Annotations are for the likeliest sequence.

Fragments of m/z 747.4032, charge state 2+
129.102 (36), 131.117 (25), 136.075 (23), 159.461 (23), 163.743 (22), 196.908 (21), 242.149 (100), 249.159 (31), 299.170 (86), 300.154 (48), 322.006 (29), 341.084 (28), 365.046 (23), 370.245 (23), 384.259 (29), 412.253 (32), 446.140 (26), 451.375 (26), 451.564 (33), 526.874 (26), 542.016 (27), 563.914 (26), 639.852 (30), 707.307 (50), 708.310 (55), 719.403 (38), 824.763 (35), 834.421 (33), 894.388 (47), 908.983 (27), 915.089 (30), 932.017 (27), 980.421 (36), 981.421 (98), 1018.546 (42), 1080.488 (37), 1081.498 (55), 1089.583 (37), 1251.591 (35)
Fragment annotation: 1018.546 is y10 | 719.403 is y7 | 1089.583 is y11 | 834.421 is y8 | 249.159 is a2 | 136.075 is immonium Y
Hits:
1) YLQAALDGTVVSTR, probability 0.90
Chemical formula: C65H108N18O22
Monoisotopic mass: 1492.7886 Da
Mass error: +2.2 ppm
Source protein: Oxidoreductase, 2-nitropropane dioxygenase family protein (MSMEG_6004, A0R4Z2)
Location: 216-229
Species: Mycolicibacterium smegmatis
Neutral mass: 1492.792 Da
Order not fixed by the main ion series: Y1-Q3, A5-L6, G8-R14

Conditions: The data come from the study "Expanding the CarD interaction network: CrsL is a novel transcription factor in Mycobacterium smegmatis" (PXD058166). Taxon: Mycolicibacterium smegmatis. The sample: material: cells; genotype: CarD-FLAG; treatment: anhydrotetracycline induction; dose: 1 ng/mL anhydrotetracycline; time: stationary phase (24 h); medium: Middlebrook 7H9 with 0.2% glycerol and 0.05% Tween 80; extract: anti-FLAG immunoprecipitation eluate. Digested with trypsin. Measured on Orbitrap Fusion Lumos (HCD).